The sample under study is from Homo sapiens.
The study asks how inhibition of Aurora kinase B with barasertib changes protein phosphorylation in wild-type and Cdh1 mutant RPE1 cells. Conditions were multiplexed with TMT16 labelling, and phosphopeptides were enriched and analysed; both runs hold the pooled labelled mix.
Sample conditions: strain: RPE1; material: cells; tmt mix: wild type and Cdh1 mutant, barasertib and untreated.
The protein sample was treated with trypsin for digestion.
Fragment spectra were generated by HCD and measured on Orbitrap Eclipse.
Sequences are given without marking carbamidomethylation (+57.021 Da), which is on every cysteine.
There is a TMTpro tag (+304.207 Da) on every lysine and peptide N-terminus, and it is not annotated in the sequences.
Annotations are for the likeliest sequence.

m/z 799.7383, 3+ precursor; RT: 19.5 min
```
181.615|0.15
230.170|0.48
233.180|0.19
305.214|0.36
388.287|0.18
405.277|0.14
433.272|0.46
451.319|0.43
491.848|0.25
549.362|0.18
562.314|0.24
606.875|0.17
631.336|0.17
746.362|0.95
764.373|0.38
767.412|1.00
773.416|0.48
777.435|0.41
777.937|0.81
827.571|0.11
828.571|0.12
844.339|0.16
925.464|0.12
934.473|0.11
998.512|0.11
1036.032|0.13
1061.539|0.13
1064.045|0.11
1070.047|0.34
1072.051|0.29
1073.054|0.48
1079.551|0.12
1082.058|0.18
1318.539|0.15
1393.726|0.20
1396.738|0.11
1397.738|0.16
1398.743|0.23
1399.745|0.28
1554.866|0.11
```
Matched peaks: 451.319 is y1, 491.848 is y3++, 549.362 is y4++, 606.875 is y5++, 777.435 is y8++, 433.272 is b1, 562.314 is b2, 844.339 is b4, 631.336 is b3-H3PO4, 746.362 is b4-H3PO4, 405.277 is a1, 305.214 is tag ion
Call: QES[Phospho]DPEDDDVKK 0.99
Modifications: phosphorylation on S3
Calculated monoisotopic mass: 2396.1930 Da
Mass error: +0.0 ppm
Bond coverage: 7 of 11
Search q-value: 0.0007
Source protein: Pinin (PNN, Q9H307)
Position in protein: 98-109
Organism: Homo sapiens
Measured neutral mass: 2396.193 Da